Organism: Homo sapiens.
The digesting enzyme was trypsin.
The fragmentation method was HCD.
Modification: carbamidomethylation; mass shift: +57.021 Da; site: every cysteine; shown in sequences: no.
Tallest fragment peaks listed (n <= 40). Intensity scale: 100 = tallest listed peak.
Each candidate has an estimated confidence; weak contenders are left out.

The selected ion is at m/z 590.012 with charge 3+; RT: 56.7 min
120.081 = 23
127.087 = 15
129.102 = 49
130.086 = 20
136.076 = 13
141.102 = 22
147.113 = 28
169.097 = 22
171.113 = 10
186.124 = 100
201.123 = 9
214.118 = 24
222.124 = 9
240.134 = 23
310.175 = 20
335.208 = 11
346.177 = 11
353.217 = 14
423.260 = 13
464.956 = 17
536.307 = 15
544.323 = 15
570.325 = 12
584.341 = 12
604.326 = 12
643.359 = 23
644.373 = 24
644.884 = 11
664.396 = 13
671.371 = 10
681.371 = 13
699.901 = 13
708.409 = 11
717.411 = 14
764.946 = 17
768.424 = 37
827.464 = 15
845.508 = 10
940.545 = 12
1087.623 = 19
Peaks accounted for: {"129.102": "y1-H2O+", "130.086": "y1-NH3+", "147.113": "y1+", "222.124": "b2-H2O+", "240.134": "b2+", "335.208": "b3-H2O+", "353.217": "b3+", "423.260": "y7++", "544.323": "y9++", "584.341": "precursor-NH3+++", "604.326": "y5+", "644.373": "y11++", "699.901": "y12-NH3++", "708.409": "y12++", "717.411": "y6+", "764.946": "y13++", "845.508": "y7+", "1087.623": "y9+"}
Likeliest peptide: [Gln->pyro-Glu]-QKLQTVLEKINETLK
Posterior probability: 0.99
Calculated monoisotopic mass: 1767.0142 Da
Backbone bonds with an ion: 8 of 14
Protein match: Alpha-parvin (PARVA, Q9NVD7)
Position in protein: 155-169
Protein's organism: Homo sapiens
Neutral mass: 1767.014 Da
Stretches of unproven order: Q1-K2, T5-V6, L7-E8, N11-L14